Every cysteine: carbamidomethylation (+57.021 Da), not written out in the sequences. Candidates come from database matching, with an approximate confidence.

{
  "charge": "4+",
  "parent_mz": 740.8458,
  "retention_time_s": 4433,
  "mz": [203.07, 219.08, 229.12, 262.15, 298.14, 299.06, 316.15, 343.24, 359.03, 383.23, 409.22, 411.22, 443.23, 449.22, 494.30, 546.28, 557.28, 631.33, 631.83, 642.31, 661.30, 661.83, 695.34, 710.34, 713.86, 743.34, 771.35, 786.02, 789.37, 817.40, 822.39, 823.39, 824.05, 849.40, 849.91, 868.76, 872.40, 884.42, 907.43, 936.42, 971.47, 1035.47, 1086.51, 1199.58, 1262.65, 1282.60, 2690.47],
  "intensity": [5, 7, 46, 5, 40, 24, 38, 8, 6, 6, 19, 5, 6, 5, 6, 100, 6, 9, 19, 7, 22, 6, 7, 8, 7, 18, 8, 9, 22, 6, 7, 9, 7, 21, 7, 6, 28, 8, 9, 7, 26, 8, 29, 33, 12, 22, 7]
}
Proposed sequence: IDSLLENDRQQTHM[Oxidation]LDVM[Oxidation]QDHFSR
Certainty: very likely
Modified residues: oxidation on M14 and oxidation on M18
Monoisotopic mass: 2959.3553 Da
Precursor mass error: -0.4 ppm
Matched intensity: 62%
Backbone bonds with an ion: 9 of 23
Protein: Clusterin (CLU, P10909)
Location: 159-182
Neutral mass: 2959.354 Da
Order not fixed by the main ion series: I1-D2, L4-M14, L15-D16, V17-M18, S23-R24
Marked peaks: 203.07 -> internal DS; 229.12 -> b2; 262.15 -> y2; 298.14 -> b3-H2O; 316.15 -> b3; 409.22 -> y3; 411.22 -> b4-H2O; 546.28 -> y4; 661.30 -> y5; 771.35 -> y6-H2O; 789.37 -> y6; 849.40 -> b14²⁺; 872.40 -> y7-CH4SO; 971.47 -> y8-CH4SO; 1035.47 -> y8; 1086.51 -> b18²⁺; 1199.58 -> y10-CH4SO

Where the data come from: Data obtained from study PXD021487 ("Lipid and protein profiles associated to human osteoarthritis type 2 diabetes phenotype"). The analysed material came from Homo sapiens. The sample: material: cartilage; clinical group: osteoarthritis. Cleaved with trypsin. Acquisition: HCD on Q Exactive.